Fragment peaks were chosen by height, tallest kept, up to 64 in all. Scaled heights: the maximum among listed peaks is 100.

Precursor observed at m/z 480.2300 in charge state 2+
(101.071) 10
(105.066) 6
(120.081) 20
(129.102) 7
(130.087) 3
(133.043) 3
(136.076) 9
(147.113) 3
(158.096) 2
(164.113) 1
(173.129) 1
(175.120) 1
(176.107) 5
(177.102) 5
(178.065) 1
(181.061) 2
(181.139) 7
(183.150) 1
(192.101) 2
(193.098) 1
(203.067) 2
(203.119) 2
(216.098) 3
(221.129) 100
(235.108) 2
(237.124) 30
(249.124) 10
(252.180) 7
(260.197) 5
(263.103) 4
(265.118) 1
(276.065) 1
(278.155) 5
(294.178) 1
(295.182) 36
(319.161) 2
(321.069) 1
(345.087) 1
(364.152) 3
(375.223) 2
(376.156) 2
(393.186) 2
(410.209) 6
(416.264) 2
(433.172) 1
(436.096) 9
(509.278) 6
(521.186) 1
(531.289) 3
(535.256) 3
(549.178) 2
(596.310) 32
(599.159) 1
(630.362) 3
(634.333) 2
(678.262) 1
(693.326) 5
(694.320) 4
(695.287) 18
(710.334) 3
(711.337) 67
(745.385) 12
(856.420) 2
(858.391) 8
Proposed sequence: TFDSVDNR[Label:13C(6)]
Confidence in the match: confident
Mods: a heavy SILAC label on R8 | Molecular formula: C33[13C]6H60N12O16 | Calculated mass: 958.4452 Da | Precursor mass error: +0.3 ppm | Explained intensity: 61% | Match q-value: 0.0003 | Organism: Homo sapiens | Observed mass: 958.445 Da
Ions assigned: 181.139 -> y1+ | 295.182 -> y2+ | 410.209 -> y3+ | 509.278 -> y4+ | 596.310 -> y5+ | 711.337 -> y6+ | 249.124 -> b2+ | 364.152 -> b3+ | 164.113 -> y1-NH3+ | 278.155 -> y2-NH3+ | 393.186 -> y3-NH3+ | 693.326 -> y6-H2O+ | 433.172 -> b4-H2O+ | 221.129 -> a2+ | 203.067 -> internal DS | 235.108 -> internal FD-CO | 263.103 -> internal FD | 120.081 -> immonium F

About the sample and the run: Species sampled: Homo sapiens. Experimental condition: strain: HAP1; material: cells; dose: 5 µM; time: 4 hours; extract: diGly (ubiquitin remnant) peptide enrichment. Protein digestion was performed with trypsin. The fragmentation method was HCD, and the measurements were made on Q Exactive Plus.